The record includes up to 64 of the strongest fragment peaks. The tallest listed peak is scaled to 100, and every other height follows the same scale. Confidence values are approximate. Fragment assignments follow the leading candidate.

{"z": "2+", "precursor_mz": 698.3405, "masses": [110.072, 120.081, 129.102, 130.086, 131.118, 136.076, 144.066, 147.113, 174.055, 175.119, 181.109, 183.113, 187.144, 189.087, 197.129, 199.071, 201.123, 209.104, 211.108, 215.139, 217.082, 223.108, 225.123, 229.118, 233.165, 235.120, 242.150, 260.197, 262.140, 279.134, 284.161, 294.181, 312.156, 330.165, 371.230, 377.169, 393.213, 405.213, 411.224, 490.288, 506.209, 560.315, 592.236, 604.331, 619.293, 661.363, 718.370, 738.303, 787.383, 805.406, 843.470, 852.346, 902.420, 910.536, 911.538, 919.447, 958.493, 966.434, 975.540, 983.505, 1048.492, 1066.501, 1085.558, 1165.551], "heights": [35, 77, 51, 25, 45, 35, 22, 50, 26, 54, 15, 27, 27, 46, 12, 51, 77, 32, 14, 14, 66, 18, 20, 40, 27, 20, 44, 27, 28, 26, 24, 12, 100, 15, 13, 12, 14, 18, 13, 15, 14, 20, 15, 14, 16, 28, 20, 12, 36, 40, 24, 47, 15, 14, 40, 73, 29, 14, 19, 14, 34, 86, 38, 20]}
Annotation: 147.113 y1 +K | 260.197 y2 +L | 490.288 y4 +TE | 604.331 y5 +N | 718.370 y6 +N | 805.406 y7 +S | 919.447 y8 +N | 217.082 b2 +DT | 330.165 b3 +L | 129.102 y1-H2O | 130.086 y1-NH3 | 371.230 y3-H2O | 902.420 y8-NH3 | 199.071 b2-H2O | 312.156 b3-H2O | 189.087 a2 | 187.144 internal TL-CO | 197.129 internal TL-H2O | 215.139 internal TL | 120.081 imm. F
First choice: DTLFNSNNTELK
Match probability: 0.99
Modified residues: none
Molecular formula: C59H94N16O23
Precursor mass error: -0.9 ppm
Explained intensity: 38%
Bonds covered: 9 of 11

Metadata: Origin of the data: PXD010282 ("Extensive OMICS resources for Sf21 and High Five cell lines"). Organisms in this study: Spodoptera frugiperda and Trichoplusia ni. The digestion used trypsin. Fragment peaks have been charge-reduced to 1+ wherever their charge could be determined.